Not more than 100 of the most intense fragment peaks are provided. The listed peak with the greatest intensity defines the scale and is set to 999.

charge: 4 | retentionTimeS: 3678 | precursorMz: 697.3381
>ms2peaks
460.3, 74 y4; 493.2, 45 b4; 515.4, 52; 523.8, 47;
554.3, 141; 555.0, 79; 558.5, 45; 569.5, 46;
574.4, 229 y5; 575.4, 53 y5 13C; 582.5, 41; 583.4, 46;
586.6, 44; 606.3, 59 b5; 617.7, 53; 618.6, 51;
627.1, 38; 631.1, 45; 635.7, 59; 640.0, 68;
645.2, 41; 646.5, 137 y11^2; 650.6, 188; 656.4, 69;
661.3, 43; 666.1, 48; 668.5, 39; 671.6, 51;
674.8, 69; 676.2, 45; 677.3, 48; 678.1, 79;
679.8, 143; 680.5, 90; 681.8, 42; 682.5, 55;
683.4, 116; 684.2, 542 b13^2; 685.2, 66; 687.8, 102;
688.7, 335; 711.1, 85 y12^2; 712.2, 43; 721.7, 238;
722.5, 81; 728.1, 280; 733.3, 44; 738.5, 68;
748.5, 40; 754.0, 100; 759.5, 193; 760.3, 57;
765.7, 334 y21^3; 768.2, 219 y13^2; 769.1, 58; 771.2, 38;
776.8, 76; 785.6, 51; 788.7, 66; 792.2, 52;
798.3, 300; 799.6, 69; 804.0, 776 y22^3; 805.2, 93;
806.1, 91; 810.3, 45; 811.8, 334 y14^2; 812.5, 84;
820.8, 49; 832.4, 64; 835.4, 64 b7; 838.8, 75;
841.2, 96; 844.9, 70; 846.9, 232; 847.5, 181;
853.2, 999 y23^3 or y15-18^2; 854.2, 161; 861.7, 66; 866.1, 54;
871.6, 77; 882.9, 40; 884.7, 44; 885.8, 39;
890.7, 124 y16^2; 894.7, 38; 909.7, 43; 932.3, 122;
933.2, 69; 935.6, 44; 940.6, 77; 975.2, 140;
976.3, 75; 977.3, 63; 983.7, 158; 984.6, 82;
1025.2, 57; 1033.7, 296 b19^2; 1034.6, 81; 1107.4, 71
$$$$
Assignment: N[+0.9840]DFDLTKGDGTSNEDRISVFNSVVR
Confidence: fairly high
PTMs: deamidation on N1
Molecular formula: C117H184N34O45
Intensity explained: 38%
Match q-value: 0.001

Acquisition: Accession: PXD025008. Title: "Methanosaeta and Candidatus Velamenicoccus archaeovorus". Conditions of this sample: run type: fraction series; organism: Methanosaeta and Candidatus Velamenicoccus archaeovorus (enrichment culture); material: cells; medium: methanogenic medium with limonene as carbon source; fraction: gel slice 10. Enzyme: trypsin. The peptide ions were fragmented by CID; the mass spectrometer was LTQ Orbitrap Velos. Low-resolution MS/MS; allow 0.5 m/z on fragment masses.